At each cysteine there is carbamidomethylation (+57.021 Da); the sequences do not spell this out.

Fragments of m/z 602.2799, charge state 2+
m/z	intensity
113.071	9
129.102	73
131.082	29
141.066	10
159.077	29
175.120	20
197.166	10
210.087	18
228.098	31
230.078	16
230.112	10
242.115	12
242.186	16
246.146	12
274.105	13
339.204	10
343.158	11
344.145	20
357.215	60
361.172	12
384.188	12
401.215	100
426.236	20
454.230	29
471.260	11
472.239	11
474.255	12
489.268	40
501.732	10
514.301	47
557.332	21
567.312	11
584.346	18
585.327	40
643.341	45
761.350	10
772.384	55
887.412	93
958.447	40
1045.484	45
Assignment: GTSADEEIPER 0.99
PTMs: none
Calculated monoisotopic mass: 1202.5415 Da
Mass error: +3.1 ppm
Bonds covered: 8 of 10
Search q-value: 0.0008
Measured neutral mass: 1202.545 Da
Marked peaks:
131.082 → a2
141.066 → b2-H2O
159.077 → b2
175.120 → y1
228.098 → b3-H2O
274.105 → int(SAD)
384.188 → y3-NH3
401.215 → y3
514.301 → y4
643.341 → y5
772.384 → y6
887.412 → y7
958.447 → y8
1045.484 → y9

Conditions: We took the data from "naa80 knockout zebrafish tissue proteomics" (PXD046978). The analysed material came from Danio rerio. Proteolysis: trypsin. Fragmentation: HCD; instrument: Orbitrap Exploris 480.